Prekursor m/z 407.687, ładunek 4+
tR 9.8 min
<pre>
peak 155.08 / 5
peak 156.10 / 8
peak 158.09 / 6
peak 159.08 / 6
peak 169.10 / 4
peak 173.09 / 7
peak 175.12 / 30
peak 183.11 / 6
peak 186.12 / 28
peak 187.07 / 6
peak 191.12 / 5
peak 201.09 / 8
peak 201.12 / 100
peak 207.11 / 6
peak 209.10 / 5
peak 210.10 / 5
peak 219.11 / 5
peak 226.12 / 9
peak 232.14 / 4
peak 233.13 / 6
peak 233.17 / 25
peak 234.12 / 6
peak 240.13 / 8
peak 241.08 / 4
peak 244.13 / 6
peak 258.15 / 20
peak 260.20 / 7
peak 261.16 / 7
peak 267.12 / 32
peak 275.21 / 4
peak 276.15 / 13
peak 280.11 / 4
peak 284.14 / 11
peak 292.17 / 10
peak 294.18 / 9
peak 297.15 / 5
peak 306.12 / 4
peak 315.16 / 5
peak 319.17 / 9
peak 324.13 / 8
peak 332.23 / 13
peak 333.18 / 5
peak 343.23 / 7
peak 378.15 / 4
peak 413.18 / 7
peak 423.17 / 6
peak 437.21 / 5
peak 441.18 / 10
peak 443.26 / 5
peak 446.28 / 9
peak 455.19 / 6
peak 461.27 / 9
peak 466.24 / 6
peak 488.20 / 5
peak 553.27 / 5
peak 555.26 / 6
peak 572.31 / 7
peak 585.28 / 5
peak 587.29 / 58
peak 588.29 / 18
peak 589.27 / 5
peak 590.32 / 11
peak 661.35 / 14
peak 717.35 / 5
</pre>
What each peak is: 275.21 y2, 332.23 y3, 461.27 y4, 590.32 y5, 661.35 y6, 187.07 b2, 443.26 y4-H2O, 572.31 y5-H2O, 159.08 a2
Sequence: ADDKETC(+57.02)FAEEGKK
Estimated confidence: fairly high, 90%
PTMs: carbamidomethylation on C7
Formula: C67H106N18O27S
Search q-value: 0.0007
Protein: Albumin (ALB, P02768)
Species: Homo sapiens

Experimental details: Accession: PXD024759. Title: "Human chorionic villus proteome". Organism of origin: Homo sapiens. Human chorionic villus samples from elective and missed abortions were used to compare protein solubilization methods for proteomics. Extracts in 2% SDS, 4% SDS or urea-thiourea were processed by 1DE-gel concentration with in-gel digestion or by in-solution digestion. Sample details: material: chorionic villus. Digested with trypsin. The instrument used was Q Exactive.